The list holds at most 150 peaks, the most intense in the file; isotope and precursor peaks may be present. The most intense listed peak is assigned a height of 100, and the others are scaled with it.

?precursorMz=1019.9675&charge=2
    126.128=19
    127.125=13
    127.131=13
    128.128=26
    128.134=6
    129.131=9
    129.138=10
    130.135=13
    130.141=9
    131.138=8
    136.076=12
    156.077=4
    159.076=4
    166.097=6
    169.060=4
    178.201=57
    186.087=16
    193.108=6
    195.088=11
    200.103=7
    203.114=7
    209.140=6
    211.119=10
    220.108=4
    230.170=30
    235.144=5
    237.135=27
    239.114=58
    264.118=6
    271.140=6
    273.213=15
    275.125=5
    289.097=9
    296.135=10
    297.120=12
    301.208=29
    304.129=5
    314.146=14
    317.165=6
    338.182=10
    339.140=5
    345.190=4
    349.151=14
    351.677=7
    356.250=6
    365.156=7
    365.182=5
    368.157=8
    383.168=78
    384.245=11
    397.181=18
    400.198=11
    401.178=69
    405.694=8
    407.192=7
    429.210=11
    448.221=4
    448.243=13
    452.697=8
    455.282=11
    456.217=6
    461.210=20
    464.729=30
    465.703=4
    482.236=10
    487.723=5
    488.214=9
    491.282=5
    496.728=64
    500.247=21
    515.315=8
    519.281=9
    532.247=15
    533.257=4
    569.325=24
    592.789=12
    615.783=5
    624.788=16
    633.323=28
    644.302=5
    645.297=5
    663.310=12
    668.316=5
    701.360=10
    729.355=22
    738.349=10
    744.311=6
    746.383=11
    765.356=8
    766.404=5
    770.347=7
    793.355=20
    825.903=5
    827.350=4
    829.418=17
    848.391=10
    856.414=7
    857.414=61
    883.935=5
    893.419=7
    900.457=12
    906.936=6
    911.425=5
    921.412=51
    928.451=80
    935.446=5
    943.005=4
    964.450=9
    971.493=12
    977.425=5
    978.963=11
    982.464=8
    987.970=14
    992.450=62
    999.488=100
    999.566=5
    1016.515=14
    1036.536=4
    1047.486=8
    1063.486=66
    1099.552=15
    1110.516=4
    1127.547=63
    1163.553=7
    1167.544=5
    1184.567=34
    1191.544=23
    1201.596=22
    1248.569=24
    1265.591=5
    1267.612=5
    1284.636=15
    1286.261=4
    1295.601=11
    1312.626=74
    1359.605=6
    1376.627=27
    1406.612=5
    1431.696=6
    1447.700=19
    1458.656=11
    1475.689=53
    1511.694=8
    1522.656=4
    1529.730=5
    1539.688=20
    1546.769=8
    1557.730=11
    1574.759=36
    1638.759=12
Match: (+229.16)-AM(+15.99)ANC(+57.02)QAAQGQYVHTGS, 99%
Chemical formula: C80[13C]4H132N25[15N]O29S2
Monoisotopic mass: 2037.9199 Da
Matched intensity: 63%
Bonds covered: 14 of 16
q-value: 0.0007
Termini: one end was not made by the enzyme
Peak labels: tag reporter (126.128) | tag reporter (127.125) | tag reporter (127.131) | tag reporter (128.128) | tag reporter (128.134) | tag reporter (129.131) | tag reporter (129.138) | tag reporter (130.135) | tag reporter (130.141) | tag reporter (131.138) | imm Y (136.076) | cleaved tag (230.170) | y3+ (264.118) | QAA internal (271.140) | a1+ (273.213) | HTG internal (296.135) | b1+ (301.208) | QGQ internal (314.146) | VHT internal (338.182) | GQY internal (349.151) | y4-H2O+ (383.168) | b2-CH4SO+ (384.245) | YVH internal (400.198) | y4+ (401.178) | GQYV internal (448.221) | b2+ (448.243) | b3-CH4SO+ (455.282) | y5-H2O+ (482.236) | a3+ (491.282) | y5+ (500.247) | b3+ (519.281) | b4-CH4SO+ (569.325) | b4+ (633.323) | y6-H2O+ (645.297) | y6+ (663.310) | b5-CH4SO+ (729.355) | a5+ (765.356) | b5+ (793.355) | y8+ (848.391) | b6-CH4SO+ (857.414) | a6+ (893.419) | b6+ (921.412) | b7-CH4SO+ (928.451) | a7+ (964.450) | prec-CH4SO++ (987.970) | b7+ (992.450) | b8-CH4SO+ (999.488) | y10+ (1047.486) | b8+ (1063.486) | b9-CH4SO+ (1127.547) | a9+ (1163.553) | b10-CH4SO+ (1184.567) | b9+ (1191.544) | b10+ (1248.569) | b11-CH4SO+ (1312.626) | b11-NH3+ (1359.605) | b11+ (1376.627) | y13+ (1406.612) | b12-CH4SO+ (1475.689) | a12+ (1511.694) | b12-NH3+ (1522.656) | b12+ (1539.688) | b13-CH4SO+ (1574.759) | b13+ (1638.759)

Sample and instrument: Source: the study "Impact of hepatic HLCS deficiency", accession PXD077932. Biological source: Mus musculus. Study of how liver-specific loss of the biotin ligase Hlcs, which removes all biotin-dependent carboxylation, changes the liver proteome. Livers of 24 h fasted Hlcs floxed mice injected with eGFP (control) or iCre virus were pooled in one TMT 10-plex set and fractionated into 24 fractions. Sample conditions: run type: fraction series; material: liver; genotype: Hlcs floxed; time: 24 h fasted; tmt mix: eGFP-injected control and iCre-injected Hlcs liver knockout; fraction: 9. Peptides were produced with trypsin as the protease. Tandem mass spectra were obtained on Orbitrap Fusion Lumos by means of HCD fragmentation.